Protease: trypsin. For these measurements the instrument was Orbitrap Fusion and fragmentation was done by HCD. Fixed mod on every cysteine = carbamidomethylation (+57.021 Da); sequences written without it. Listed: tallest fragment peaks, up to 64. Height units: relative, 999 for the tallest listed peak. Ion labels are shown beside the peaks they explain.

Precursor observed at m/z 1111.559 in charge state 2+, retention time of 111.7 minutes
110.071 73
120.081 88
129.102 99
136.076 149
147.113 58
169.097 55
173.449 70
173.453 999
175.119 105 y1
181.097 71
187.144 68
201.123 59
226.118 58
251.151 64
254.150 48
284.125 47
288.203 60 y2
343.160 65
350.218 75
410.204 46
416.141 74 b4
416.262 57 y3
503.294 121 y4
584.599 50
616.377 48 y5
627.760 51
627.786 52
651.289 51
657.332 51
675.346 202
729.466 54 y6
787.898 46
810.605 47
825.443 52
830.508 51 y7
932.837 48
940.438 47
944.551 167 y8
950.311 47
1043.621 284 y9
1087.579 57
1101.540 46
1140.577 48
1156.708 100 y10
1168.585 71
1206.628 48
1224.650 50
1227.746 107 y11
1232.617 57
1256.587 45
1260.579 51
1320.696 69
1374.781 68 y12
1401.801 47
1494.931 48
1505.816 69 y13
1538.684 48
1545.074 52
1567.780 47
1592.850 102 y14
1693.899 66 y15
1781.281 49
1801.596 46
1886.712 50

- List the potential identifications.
  - GNDEITSMM[Oxidation]AIVNTLLSQLR: very likely